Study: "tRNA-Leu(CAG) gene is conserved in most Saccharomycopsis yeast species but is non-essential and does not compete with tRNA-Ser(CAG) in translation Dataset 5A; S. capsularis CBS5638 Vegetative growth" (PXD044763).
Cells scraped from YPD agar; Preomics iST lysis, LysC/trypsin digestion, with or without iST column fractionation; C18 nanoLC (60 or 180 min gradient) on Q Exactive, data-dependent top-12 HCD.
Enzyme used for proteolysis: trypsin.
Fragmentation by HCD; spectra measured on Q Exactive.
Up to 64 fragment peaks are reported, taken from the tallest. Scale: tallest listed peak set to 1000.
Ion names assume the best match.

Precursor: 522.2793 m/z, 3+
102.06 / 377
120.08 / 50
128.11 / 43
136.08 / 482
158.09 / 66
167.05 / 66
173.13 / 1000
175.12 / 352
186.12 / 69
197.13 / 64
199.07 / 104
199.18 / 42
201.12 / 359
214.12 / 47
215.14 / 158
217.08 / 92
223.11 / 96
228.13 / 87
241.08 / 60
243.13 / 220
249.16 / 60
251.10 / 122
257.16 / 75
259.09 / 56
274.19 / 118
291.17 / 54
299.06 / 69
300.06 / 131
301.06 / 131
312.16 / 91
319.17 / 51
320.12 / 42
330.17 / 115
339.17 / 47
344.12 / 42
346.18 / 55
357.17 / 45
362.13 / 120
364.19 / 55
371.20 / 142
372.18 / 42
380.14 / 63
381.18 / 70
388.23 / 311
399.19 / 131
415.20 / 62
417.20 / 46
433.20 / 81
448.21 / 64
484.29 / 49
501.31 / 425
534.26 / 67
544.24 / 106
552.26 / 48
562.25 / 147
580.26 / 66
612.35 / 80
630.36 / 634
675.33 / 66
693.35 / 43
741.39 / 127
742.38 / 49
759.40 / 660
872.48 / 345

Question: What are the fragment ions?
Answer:
ion	m/z
Imm-E	102.06
Imm-Y	136.08
y_1-NH3	158.09
a_2	173.13
y_1	175.12
int(NV-CO)	186.12
int(ES-H2O)	199.07
b_2	201.12
int(NV)	214.12
int(LE-CO)	215.14
int(ES)	217.08
int(SY-CO)	223.11
int(LN)	228.13
int(EE-H2O)	241.08
int(LE)	243.13
int(SY)	251.10
y_2-NH3	257.16
int(EE)	259.09
y_2	274.19
b_3-H2O	312.16
b_3	330.17
int(ELN-H2O)	339.17
int(SYI-H2O)	346.18
int(ELN)	357.17
int(ESY-H2O)	362.13
int(SYI)	364.19
y_3-NH3	371.20
int(LEE)	372.18
int(ESY)	380.14
y_3	388.23
b_4-H2O	399.19
b_4	417.20
y_4-NH3	484.29
y_4	501.31
a_5	552.26
b_5-H2O	562.25
b_5	580.26
y_5-H2O	612.35
y_5	630.36
b_6-H2O	675.33
b_6	693.35
y_6-H2O	741.39
y_6-NH3	742.38
y_6	759.40
y_7	872.48

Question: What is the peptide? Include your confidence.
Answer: SLESYILEELNVR (confidence 99%)

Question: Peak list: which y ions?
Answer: y1, y2, y3, y4, y5, y6 and y7.

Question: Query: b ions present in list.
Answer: b2, b3, b4, b5 and b6.

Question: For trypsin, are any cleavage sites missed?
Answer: No.